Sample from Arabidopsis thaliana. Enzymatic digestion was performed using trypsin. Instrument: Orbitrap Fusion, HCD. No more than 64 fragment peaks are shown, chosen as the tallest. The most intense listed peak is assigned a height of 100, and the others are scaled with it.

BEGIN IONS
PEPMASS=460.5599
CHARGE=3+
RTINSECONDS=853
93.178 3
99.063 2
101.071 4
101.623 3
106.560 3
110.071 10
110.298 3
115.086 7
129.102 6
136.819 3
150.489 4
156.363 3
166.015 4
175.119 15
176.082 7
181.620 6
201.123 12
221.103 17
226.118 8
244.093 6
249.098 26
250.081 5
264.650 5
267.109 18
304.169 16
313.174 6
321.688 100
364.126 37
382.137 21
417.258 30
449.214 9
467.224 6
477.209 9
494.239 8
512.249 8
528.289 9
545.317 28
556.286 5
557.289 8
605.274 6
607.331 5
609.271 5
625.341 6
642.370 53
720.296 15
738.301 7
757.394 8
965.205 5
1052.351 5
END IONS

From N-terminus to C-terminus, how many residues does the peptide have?
11 residues long.

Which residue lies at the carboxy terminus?
Arginine, i.e. R.

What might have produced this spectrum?
1) EHDLQDPQNKR, probability 0.99

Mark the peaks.
175.119 y1 | 417.258 y3 | 545.317 y4 | 642.370 y5 | 321.688 y5^2+ | 757.394 y6 | 557.289 y9^2+ | 267.109 b2 | 382.137 b3 | 738.301 b6 | 528.289 y4-NH3 | 264.650 y4-NH3^2+ | 625.341 y5-NH3 | 313.174 y5-NH3^2+ | 249.098 b2-H2O | 364.126 b3-H2O | 477.209 b4-H2O | 605.274 b5-H2O | 720.296 b6-H2O | 226.118 internal PQ | 244.093 internal QD | 494.239 internal HDLQ | 101.071 Imm-Q | 110.071 Imm-H

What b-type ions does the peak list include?
b2, b3 and b6.

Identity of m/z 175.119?
At m/z 175.119: y1, corresponding to the last residue (R), charge 1+.

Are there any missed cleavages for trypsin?
Count: 1. Location: after K10.